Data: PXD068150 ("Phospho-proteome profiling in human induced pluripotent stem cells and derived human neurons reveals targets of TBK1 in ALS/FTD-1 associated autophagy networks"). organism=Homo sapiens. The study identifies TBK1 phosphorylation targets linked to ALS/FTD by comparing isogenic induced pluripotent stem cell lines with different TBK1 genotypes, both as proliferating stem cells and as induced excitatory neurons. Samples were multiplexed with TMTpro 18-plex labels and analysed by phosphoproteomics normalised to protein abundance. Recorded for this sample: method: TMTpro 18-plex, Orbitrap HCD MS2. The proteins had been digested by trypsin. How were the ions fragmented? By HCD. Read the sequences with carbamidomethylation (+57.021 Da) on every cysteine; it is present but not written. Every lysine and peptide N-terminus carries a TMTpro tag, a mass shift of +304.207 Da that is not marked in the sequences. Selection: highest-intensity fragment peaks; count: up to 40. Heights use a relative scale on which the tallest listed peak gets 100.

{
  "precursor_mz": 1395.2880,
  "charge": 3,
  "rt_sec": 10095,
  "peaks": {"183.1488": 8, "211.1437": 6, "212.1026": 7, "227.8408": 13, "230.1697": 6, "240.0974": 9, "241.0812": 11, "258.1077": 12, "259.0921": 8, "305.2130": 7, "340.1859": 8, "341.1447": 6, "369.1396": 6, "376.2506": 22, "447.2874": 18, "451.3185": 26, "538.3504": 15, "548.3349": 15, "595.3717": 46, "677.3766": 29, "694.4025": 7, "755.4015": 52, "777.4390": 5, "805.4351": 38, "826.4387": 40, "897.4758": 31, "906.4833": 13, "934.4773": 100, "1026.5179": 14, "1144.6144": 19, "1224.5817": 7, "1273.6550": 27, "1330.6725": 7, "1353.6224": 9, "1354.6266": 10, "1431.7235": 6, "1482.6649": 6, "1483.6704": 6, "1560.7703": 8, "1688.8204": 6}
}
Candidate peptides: {"AATEQEPLEGTEQTLDAEEEQEES[Phospho]EEAACGSK": 0.98}
Modified residues: phosphorylation on S24; Chemical formula: C155[13C]14H270N39[15N]4O75PS; Error: -0.6 ppm; Bond coverage: 19 of 31; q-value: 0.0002; Species: Homo sapiens; Residues the ladder does not order: P7-L8, T14-E25
Peaks accounted for: int(PL-CO) = 183.1488 | int(PL) = 211.1437 | int(EQ-H2O) = 240.0974 | int(EE-H2O) = 241.0812 | int(EQ) = 258.1077 | int(EE) = 259.0921 | cleaved tag = 305.2130 | int(EPL) = 340.1859 | b1 = 376.2506 | b2 = 447.2874 | y1 = 451.3185 | y2 = 538.3504 | b3 = 548.3349 | y3 = 595.3717 | b4 = 677.3766 | y4 = 755.4015 | a5 = 777.4390 | b5 = 805.4351 | y5 = 826.4387 | y6 = 897.4758 | a6 = 906.4833 | b6 = 934.4773 | y7 = 1026.5179 | b8 = 1144.6144 | y9-H3PO4 = 1224.5817 | b9 = 1273.6550 | b10 = 1330.6725 | y10-H3PO4 = 1353.6224 | y10-H3PO4 13C = 1354.6266 | b11 = 1431.7235 | y11-H3PO4 = 1482.6649 | y11-H3PO4 13C = 1483.6704 | b12 = 1560.7703 | b13 = 1688.8204